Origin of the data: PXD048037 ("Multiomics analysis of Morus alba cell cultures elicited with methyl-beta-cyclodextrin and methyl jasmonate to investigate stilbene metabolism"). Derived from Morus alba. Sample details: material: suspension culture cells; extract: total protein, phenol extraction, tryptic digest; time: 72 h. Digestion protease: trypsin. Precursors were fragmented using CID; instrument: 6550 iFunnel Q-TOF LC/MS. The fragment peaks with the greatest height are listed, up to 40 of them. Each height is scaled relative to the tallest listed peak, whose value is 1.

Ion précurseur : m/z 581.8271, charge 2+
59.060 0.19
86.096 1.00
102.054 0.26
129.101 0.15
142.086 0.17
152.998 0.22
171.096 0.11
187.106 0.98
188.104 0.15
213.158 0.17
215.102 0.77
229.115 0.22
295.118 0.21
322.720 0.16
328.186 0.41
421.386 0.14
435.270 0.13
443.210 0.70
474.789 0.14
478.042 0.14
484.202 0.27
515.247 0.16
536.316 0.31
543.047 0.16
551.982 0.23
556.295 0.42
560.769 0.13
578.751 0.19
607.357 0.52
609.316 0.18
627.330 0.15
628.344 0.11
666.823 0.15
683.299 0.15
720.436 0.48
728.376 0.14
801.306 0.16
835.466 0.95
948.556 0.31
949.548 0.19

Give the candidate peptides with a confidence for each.
1. DVLDIATIFR (confidence 99%)

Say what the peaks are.
435.27 y(3); 536.32 y(4); 607.36 y(5); 720.44 y(6); 835.47 y(7); 948.56 y(8); 215.10 b(2); 328.19 b(3); 443.21 b(4); 556.30 b(5); 627.33 b(6); 728.38 b(7); 609.32 b(6)-H2O; 187.11 a(2); 213.16 internal VL; 229.12 internal LD; 86.10 imm L/I

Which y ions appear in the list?
y3, y4, y5, y6, y7 and y8.